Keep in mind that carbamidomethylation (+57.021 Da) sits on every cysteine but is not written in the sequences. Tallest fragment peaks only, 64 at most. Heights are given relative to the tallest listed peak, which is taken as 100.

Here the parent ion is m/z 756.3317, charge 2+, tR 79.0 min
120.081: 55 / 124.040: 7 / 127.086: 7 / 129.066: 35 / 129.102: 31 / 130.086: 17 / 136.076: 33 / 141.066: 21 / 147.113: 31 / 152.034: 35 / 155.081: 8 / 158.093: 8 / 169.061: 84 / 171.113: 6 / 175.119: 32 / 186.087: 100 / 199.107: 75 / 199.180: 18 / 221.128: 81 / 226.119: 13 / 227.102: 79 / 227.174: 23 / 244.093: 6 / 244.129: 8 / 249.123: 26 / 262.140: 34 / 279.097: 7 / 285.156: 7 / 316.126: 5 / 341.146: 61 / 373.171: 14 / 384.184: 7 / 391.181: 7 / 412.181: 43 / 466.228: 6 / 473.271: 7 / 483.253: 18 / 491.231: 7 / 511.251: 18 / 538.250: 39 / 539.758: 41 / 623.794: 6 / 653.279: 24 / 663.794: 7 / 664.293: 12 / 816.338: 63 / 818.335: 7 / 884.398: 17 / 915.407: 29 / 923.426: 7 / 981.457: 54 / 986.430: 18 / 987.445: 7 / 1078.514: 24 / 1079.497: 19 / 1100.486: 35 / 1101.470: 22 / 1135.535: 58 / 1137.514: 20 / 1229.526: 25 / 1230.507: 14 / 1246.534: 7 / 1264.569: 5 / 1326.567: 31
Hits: {"GQPENAVYDFEDK": "90%"}
Molecular formula: C66H94N16O25
Theoretical neutral mass: 1510.6576 Da
Matched intensity: 60%
Backbone bonds with an ion: 10 of 12
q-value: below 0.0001
Peak assignments:
120.081: 55 = imm(F) / 124.040: 7 = ? / 127.086: 7 = ? / 129.066: 35 = ? / 129.102: 31 = y1-H2O / 130.086: 17 = y1-NH3 / 136.076: 33 = imm(Y) / 141.066: 21 = ? / 147.113: 31 = y1 / 152.034: 35 = ? / 155.081: 8 = ? / 158.093: 8 = a2 / 169.061: 84 = b2-NH3 / 171.113: 6 = internal AV / 175.119: 32 = ? / 186.087: 100 = b2 / 199.107: 75 = internal PE-CO / 199.180: 18 = ? / 221.128: 81 = ? / 226.119: 13 = internal QP / 227.102: 79 = internal PE / 227.174: 23 = ? / 244.093: 6 = internal EN / 244.129: 8 = y2-H2O / 249.123: 26 = ? / 262.140: 34 = y2 / 279.097: 7 = internal YD / 285.156: 7 = internal NAV / 316.126: 5 = ? / 341.146: 61 = internal PEN / 373.171: 14 = y3-H2O / 384.184: 7 = a4 / 391.181: 7 = y3 / 412.181: 43 = b4 / 466.228: 6 = ? / 473.271: 7 = ? / 483.253: 18 = ? / 491.231: 7 = ? / 511.251: 18 = internal PENAV / 538.250: 39 = y4 / 539.758: 41 = ? / 623.794: 6 = ? / 653.279: 24 = y5 / 663.794: 7 = y11^2 / 664.293: 12 = ? / 816.338: 63 = y6 / 818.335: 7 = ? / 884.398: 17 = ? / 915.407: 29 = y7 / 923.426: 7 = ? / 981.457: 54 = ? / 986.430: 18 = ? / 987.445: 7 = ? / 1078.514: 24 = ? / 1079.497: 19 = ? / 1100.486: 35 = y9 / 1101.470: 22 = ? / 1135.535: 58 = ? / 1137.514: 20 = ? / 1229.526: 25 = y10 / 1230.507: 14 = ? / 1246.534: 7 = ? / 1264.569: 5 = ? / 1326.567: 31 = y11

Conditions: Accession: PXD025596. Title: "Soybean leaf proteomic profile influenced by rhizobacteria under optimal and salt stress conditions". The analysed material came from Glycine max. Cleavage enzyme: trypsin. For these measurements the instrument was Q Exactive HF.